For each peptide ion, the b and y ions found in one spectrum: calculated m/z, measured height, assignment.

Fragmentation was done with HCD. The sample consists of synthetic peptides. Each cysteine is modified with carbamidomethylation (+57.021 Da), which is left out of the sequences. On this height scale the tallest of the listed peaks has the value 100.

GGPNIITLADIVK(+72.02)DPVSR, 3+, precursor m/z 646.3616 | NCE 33
175.1190[15] (y1), 212.1030[11] (b3), 229.6397[5] (y4++), 262.1510[4] (y2), 287.1532[2] (y5++), 326.1459[8] (b4), 361.2194[2] (y3), 387.2112[2] (y6++), 436.7455[4] (y7++), 439.2299[16] (b5)
458.2722[100] (y4), 552.3140[8] (b6), 573.2991[34] (y5), 653.3617[6] (b7), 766.4457[7] (b8), 773.4152[62] (y6), 837.4828[4] (b9), 838.4669[2] (b16++), 872.4836[42] (y7), 952.5098[11] (b10)
985.5677[6] (y8), 1065.5939[5] (b11), 1100.5946[9] (y9), 1171.6317[7] (y10)

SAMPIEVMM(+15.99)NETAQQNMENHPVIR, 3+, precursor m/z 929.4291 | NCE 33
159.0764[16] (b2), 175.1190[47] (y1), 288.2030[7] (y2), 290.1169[7] (b3), 387.1697[9] (b4), 387.2714[5] (y3), 484.3242[100] (y4), 498.2582[4] (y8++), 621.3831[22] (y5), 683.3383[5] (y11++)
718.8568[4] (y12++), 735.4260[21] (y6), 769.3806[9] (y13++), 833.9019[5] (y14++), 864.4686[20] (y7), 890.9234[11] (y15++), 964.4411[5] (y16++), 995.5091[15] (y8), 1029.9613[11] (y17++), 1079.4955[7] (y18++)
1109.5520[34] (y9), 1144.0168[13] (y19++), 1200.5588[6] (y20++), 1237.6106[21] (y10), 1249.0852[9] (y21++), 1365.6692[20] (y11), 1436.7063[18] (y12), 1537.7540[14] (y13), 1780.8395[5] (y15)

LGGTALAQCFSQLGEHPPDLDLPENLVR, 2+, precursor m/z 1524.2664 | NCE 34
175.1190[51] (y1), 501.3144[11] (y4), 727.4097[24] (y6), 840.4938[74] (y7), 1068.6047[24] (y9), 1377.7373[100] (y12), 1514.7961[16] (y13)

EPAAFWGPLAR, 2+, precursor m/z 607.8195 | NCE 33
175.1190[13] (y1), 227.1026[2] (b2), 246.1561[4] (y2), 298.1397[2] (b3), 350.2005[1] (y6++), 359.2401[1] (y3), 369.1768[3] (b4), 423.7347[1] (y7++), 456.2929[17] (y4), 513.3143[87] (y5)
516.2453[1] (b5), 543.2982[3] (y10++), 699.3937[100] (y6), 702.3246[1] (b6), 759.3461[1] (b7), 846.4621[61] (y7), 917.4992[23] (y8), 988.5363[24] (y9), 1085.5891[1] (y10)

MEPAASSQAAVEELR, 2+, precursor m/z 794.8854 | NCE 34
175.1190[18] (y1), 261.0904[23] (b2), 288.2030[23] (y2), 358.1431[5] (b3), 417.2456[11] (y3), 429.1802[4] (b4), 500.2173[4] (b5), 546.2882[23] (y4), 587.2494[2] (b6), 616.3175[2] (y12++)
645.3566[18] (y5), 664.8439[49] (y13++), 716.3937[37] (y6), 787.4308[52] (y7), 915.4894[29] (y8), 1002.5214[58] (y9), 1089.5535[100] (y10), 1160.5906[91] (y11), 1231.6277[39] (y12), 1328.6804[55] (y13)

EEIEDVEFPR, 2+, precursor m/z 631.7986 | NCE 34
175.1190[100] (y1), 259.0925[47] (b2), 272.1717[20] (y2), 372.1765[15] (b3), 419.2401[18] (y3), 548.2827[24] (y4), 647.3511[32] (y5), 762.3781[18] (y6), 891.4207[54] (y7)

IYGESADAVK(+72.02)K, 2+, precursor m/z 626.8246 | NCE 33
147.1128[14] (y1), 277.1547[19] (b2), 334.1761[8] (b3), 347.2289[49] (y2), 446.2973[13] (y3), 463.2187[2] (b4), 517.3344[16] (y4), 570.2826[2] (y10++), 632.3614[13] (y5), 703.3985[12] (y6)
790.4305[39] (y7), 919.4731[9] (y8), 976.4946[100] (y9), 1139.5579[32] (y10)

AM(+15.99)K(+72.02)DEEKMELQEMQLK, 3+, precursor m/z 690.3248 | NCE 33
147.1128[69] (y1), 260.1969[100] (y2), 388.2554[17] (y3), 460.7051[35] (b7++), 519.2960[33] (y4), 648.3385[48] (y5), 776.3971[65] (y6), 889.4811[53] (y7), 920.4030[38] (b7), 925.9473[9] (y14++)
1018.5237[37] (y8), 1051.4435[17] (b8), 1149.5642[21] (y9), 1180.4861[25] (b9)

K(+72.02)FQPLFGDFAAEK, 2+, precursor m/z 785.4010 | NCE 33
147.1128[11] (y1), 276.1554[7] (y2), 347.1925[9] (y3), 348.1918[46] (b2), 418.2296[8] (y4), 476.2504[44] (b3), 547.7795[3] (y10++), 565.2980[21] (y5), 573.3031[1] (b4), 680.3250[6] (y6)
686.3872[2] (b5), 737.3464[28] (y7), 884.4149[28] (y8), 997.4989[9] (y9), 1005.5040[1] (b8), 1094.5516[100] (y10), 1222.6102[4] (y11), 1223.6095[2] (b10), 1369.6787[5] (y12)

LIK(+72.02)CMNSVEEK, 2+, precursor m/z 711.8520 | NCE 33
147.1128[62] (y1), 227.1754[36] (b2), 276.1554[27] (y2), 405.1980[25] (y3), 427.2915[34] (b3), 504.2664[26] (y4), 705.3414[55] (y6), 836.3818[100] (y7), 1196.5286[20] (y9)

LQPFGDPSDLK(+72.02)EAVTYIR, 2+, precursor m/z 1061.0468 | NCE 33
175.1190[29] (y1), 242.1499[4] (b2), 288.2030[4] (y2), 339.2027[3] (b3), 451.2664[1] (y3), 552.3140[2] (y4), 651.3824[1] (y5), 722.4196[2] (y6), 851.4622[2] (y7), 940.4755[2] (y16++)
1004.5048[100] (y17++), 1051.5782[4] (y8), 1164.6624[4] (y9), 1279.6892[2] (y10), 1463.7740[8] (y12), 1635.8224[2] (y14)